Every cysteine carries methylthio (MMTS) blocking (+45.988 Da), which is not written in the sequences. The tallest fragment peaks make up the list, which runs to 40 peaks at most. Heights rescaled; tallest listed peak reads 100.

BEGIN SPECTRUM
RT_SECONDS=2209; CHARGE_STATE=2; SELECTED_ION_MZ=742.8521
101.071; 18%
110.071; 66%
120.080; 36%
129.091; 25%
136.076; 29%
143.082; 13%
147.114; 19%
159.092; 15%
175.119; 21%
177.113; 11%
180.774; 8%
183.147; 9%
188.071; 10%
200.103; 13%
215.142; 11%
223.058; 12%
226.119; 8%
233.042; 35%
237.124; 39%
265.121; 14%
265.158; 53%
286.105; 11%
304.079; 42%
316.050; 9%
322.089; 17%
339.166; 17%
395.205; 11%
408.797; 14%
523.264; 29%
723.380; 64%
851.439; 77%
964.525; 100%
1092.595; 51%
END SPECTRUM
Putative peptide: CTAAQLQTVQGYR
Confidence in the match: very high, 99%
Calculated mass: 1483.6912 Da
Precursor mass error: -1.0 ppm
Explained intensity: 53%
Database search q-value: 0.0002
Stretches of unproven order: C1-A3, A4-Q5, T8-V9, G11-Y12
Assignments:
175.119  y1
395.205  y3
523.264  y4
723.380  y6
851.439  y7
964.525  y8
322.089  b3
233.042  b2-H2O
304.079  b3-H2O
223.058  a2
143.082  int AA
200.103  int AQ
101.071  imm Q
136.076  imm Y

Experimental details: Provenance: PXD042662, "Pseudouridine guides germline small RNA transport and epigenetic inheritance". Origin (species): Arabidopsis thaliana. Recorded for this sample: extract: anti-GFP immunoprecipitation. The protease here was trypsin. Mass spectrometer: Orbitrap Exploris 480.